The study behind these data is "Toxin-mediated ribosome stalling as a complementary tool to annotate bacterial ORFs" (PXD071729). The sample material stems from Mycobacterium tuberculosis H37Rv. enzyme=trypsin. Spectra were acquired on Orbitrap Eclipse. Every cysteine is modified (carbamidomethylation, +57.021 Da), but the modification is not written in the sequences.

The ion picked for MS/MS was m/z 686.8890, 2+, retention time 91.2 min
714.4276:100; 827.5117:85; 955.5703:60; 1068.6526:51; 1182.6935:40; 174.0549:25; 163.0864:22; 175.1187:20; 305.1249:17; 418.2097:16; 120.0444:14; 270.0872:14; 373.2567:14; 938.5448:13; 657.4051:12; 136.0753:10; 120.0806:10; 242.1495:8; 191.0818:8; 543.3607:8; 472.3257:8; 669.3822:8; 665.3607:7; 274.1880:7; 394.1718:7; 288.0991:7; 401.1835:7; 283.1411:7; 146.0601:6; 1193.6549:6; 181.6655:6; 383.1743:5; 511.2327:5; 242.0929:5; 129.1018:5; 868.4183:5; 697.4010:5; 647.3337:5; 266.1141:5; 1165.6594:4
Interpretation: W(kyn)NLQLGNAVVVR - 90%
Elemental formula: C61H101N19O17 | Precursor mass error: +0.8 ppm | Matched intensity: 75% | Bond coverage: 11 of 11 | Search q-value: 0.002 | From protein: Aldo-keto reductase Rv2971 (Rv2971, P9WQA5) | Location: 226-237 | Organism: Mycobacterium tuberculosis | Neutral mass: 1371.763 Da | Residues the ladder does not order: none
Fragment ions: 714.4276: y7; 827.5117: y8; 955.5703: y9; 1068.6526: y10; 1182.6935: y11; 163.0864: a1; 175.1187: y1; 305.1249: b2; 418.2097: b3; 373.2567: y3; 938.5448: y9-NH3; 657.4051: y6; 242.1495: internal LQ; 543.3607: y5; 472.3257: y4; 274.1880: y2; 288.0991: b2-NH3; 401.1835: b3-NH3; 697.4010: y7-NH3